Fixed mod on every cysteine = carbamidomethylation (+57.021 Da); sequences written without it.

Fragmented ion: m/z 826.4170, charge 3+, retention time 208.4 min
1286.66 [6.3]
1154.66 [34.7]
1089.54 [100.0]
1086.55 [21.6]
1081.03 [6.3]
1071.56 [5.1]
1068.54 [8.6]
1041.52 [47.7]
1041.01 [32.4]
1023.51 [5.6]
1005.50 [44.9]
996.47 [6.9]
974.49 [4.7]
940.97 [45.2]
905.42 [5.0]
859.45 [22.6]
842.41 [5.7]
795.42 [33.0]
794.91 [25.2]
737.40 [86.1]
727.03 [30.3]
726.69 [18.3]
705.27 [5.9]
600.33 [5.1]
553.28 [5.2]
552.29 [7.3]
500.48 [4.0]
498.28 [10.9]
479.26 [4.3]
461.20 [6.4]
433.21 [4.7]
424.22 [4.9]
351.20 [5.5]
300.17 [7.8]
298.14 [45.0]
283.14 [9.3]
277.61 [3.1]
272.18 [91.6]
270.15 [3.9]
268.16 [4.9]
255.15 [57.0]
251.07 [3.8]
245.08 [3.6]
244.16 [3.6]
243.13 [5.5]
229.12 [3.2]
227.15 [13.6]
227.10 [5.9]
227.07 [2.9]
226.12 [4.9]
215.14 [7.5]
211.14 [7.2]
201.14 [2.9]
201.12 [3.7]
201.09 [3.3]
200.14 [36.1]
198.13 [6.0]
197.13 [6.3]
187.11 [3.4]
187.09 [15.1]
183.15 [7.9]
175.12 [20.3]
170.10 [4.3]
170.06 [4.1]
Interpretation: WLPAEYEDGLSLPFGWTPSRR (prob. 90%)
Mods: none | Chemical formula: C116H165N29O32 | Intensity explained: 71% | Bonds covered: 9 of 20 | From protein: Eosinophil peroxidase (EPX, P11678) | Position in protein: 170-190 | Protein's organism: Homo sapiens
Fragment ions: 1089.54: y19^2; 272.18: a2; 737.40: y13^2; 1041.52: y18^2 M+1; 940.97: y16^2; 298.14: internal PAE; 1005.50: y17^2; 795.42: y14^2 M+1; 1041.01: y18^2; 727.03: y19^3 M+1; 794.91: y14^2; 859.45: y7; 1086.55: y9-NH3; 175.12: y1; 726.69: y19^3; 498.28: y4-NH3; 183.15: internal LP-CO; 300.17: b2; 552.29: y9^2; 211.14: internal LP; 461.20: internal PAEY; 1081.03: y19-NH3^2; 1286.66: y11-NH3; 705.27: internal PAEYED; 600.33: y10-NH3^2; 201.12: internal LS; 245.08: internal ED; 201.09: internal AE; 227.07: internal ED-H2O

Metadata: The material is from Homo sapiens. Recorded for this sample: material: colon mucosa biopsy; clinical group: rheumatoid arthritis, gastrointestinal healthy; method: label-free LC-MS/MS, Q Exactive Plus, positive DDA. The digest was prepared with trypsin. Which fragmentation method? HCD.